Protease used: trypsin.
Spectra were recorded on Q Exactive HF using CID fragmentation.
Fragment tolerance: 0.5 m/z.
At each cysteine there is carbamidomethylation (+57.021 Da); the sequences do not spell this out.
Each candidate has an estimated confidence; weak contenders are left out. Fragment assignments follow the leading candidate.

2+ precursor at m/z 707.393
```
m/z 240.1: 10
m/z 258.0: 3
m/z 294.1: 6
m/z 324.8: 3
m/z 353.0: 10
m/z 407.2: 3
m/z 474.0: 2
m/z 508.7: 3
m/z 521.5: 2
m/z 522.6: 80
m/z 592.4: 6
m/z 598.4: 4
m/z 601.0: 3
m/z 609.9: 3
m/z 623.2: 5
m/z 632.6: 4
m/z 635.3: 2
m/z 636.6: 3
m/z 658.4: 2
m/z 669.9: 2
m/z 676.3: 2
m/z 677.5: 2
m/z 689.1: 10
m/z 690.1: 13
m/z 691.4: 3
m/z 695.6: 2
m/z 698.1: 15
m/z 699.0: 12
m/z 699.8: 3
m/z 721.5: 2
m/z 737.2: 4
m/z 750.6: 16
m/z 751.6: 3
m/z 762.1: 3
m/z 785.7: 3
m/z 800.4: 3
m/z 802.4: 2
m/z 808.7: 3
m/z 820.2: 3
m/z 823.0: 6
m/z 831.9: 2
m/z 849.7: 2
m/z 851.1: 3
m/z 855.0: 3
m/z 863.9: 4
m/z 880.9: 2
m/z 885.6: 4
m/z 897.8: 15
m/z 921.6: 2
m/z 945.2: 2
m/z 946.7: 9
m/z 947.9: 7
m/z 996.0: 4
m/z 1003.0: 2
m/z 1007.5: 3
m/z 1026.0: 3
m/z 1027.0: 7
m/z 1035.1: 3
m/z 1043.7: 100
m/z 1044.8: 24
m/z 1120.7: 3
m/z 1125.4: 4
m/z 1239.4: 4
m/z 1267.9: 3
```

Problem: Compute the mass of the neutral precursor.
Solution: 1412.771 Da, the result of (m/z minus 1.00728) times 2.

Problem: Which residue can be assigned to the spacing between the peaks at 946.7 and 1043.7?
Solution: The two peaks differ by 97.0; this matches proline (P), residue mass 97.1.

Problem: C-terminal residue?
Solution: Residue: lysine (K).

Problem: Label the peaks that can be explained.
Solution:
y(2)	294.1
y(3)	407.2
y(4)	521.5
y(5)	592.4
y(6)	721.5
y(8)	946.7
y(9)	1043.7
y(9)++	522.6
b(10)	1007.5
b(11)	1120.7
b(12)	1267.9
b(3)-H2O	240.1
y(9) 13C	1044.8

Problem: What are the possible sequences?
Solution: [+42.0106]-GASLPPKEANLFK (0.99)

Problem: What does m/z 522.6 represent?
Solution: m/z 522.6, ion y(9)++, the last 9 residues (PPKEANLFK), charge 2+.

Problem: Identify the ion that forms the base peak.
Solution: m/z 1043.7, ion y(9), the last 9 residues (PPKEANLFK), charge 1+.